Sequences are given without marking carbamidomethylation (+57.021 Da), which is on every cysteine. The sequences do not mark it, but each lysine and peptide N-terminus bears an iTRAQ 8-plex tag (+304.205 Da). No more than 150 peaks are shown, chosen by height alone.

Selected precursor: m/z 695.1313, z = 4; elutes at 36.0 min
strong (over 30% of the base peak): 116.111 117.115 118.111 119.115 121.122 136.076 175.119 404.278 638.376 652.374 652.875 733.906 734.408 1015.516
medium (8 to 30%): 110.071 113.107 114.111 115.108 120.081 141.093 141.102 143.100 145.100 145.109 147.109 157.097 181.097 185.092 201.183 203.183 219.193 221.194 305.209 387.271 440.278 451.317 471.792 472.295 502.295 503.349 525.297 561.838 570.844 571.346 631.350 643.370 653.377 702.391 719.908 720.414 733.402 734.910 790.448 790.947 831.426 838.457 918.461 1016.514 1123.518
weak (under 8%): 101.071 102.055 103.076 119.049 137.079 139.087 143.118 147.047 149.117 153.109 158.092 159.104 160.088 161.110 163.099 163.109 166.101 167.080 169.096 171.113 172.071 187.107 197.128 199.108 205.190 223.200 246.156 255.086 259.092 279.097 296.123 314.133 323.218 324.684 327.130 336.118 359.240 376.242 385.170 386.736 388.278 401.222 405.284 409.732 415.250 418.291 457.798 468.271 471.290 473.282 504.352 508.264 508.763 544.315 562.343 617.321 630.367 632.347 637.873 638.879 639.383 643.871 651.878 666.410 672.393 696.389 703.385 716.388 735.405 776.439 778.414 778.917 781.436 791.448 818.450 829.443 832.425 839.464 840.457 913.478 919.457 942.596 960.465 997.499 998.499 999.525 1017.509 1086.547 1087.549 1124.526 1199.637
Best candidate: FRYGLPTYYIIAPSEASANLAR (confidence 98%)
Theoretical neutral mass: 2776.4855 Da | Precursor mass error: +3.8 ppm | Intensity explained: 36% | Cleavages seen: 13 of 21 | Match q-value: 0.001 | Source protein: Glutamyl-tRNA(Gln) amidotransferase subunit A (gatA, B0JSX3) | Protein positions: 298-319 | Organism: Microcystis aeruginosa | Observed mass: 2776.496 Da | Order not shown by the fragments: F1-Y9
Labelled peaks: [(102.055, "immonium E"), (113.107, "tag reporter"), (114.111, "tag reporter"), (115.108, "tag reporter"), (116.111, "tag reporter"), (117.115, "tag reporter"), (118.111, "tag reporter"), (119.115, "tag reporter"), (121.122, "tag reporter"), (136.076, "immonium Y"), (137.079, "immonium Y M+1"), (158.092, "y1-NH3"), (175.119, "y1"), (246.156, "y2"), (296.123, "PSE-H2O internal"), (314.133, "PSE internal"), (359.240, "y3"), (385.170, "APSE internal"), (473.282, "y4"), (508.264, "y10++"), (508.763, "y10++ M+1"), (544.315, "y5"), (631.350, "y6"), (702.391, "y7"), (733.402, "b9++"), (831.426, "y8"), (832.425, "y8 M+1"), (918.461, "y9"), (919.457, "y9 M+1"), (997.499, "y10-H2O"), (998.499, "y10-NH3"), (1015.516, "y10"), (1016.514, "y10 M+1"), (1017.509, "y10 M+2"), (1086.547, "y11"), (1087.549, "y11 M+1"), (1199.637, "y12")]
Looks chimeric with: VVYDGLGNVKYEDVDDVLR, 4+, precursor 694.88. Ions: y3 387.271, y4 502.295, b2 503.349, y5 617.321, b3 666.410, b4 781.436, b5 838.457, y8 960.465, y9 1123.518

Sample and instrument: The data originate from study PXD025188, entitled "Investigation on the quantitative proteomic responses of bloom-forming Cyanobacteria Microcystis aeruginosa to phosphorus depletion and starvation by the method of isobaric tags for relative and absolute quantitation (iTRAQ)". Taxonomy: Microcystis aeruginosa. The sample was digested using trypsin. Fragmentation by HCD; spectra measured on Q Exactive HF.